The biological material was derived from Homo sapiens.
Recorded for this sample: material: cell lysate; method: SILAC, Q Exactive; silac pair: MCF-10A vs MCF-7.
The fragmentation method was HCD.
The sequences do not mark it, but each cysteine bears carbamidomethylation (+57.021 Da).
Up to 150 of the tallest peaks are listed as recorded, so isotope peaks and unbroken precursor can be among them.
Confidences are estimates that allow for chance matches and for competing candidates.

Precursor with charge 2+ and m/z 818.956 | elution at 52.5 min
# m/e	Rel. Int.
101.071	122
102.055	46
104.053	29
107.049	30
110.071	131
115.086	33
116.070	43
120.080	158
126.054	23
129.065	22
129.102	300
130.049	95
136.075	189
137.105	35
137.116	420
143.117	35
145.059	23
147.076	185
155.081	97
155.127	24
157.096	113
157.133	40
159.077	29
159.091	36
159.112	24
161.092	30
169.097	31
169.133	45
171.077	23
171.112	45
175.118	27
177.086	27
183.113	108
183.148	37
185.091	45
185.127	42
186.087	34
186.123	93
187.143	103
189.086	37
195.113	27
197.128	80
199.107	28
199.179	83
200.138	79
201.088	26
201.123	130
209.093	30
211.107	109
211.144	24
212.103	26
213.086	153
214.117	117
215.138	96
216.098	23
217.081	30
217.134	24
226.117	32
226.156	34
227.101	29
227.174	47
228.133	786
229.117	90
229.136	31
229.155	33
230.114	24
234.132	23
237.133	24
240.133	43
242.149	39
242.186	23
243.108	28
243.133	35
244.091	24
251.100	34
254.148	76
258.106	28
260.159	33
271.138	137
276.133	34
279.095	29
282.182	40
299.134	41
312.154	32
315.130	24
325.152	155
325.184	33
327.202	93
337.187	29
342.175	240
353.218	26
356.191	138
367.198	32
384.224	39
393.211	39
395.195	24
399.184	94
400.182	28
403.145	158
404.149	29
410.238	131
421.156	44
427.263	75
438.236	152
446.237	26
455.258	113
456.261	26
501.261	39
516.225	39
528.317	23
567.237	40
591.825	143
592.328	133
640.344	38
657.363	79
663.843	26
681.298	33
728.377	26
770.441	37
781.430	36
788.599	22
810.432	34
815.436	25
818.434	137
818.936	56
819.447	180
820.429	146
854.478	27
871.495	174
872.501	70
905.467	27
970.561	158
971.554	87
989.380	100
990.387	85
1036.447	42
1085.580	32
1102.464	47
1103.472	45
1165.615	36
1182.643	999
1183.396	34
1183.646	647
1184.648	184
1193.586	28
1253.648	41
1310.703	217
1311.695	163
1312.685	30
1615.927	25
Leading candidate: LNVGAPDVTLRGPSLQ, 99%
Modified residues: none
Elemental formula: C71H121N21O23
Protein's organism: Homo sapiens
Residues the ladder does not order: L1-N2, G12-S14
Peaks accounted for:
1182.64	y11
228.13	b2
1183.65	y11 iso1
342.18	NVGA internal
1310.70	y13
147.08	y1
1184.65	y11 iso2
871.50	y8
1311.70	y13 iso1
970.56	y9
438.24	b5-NH3
591.83	y11++
271.14	NVG internal
592.33	y11++ iso1
101.07	imm(Q)
455.26	b5
211.11	b2-NH3
130.05	y1-NH3
327.20	b3
657.36	y6
200.14	a2
427.26	a5
872.50	y8 iso1
242.15	y2-H2O
384.22	b4
501.26	y5
640.34	y6-NH3
770.44	y7
1165.62	y11-NH3
243.13	y2-NH3
810.43	parent-NH3++
325.18	VGAP internal
260.16	y2
1085.58	y10
367.20	b4-NH3
226.12	GAP internal
312.15	PDV internal
229.14	b2 iso1
854.48	y8-NH3
456.26	b5 iso1
129.07	y1-H2O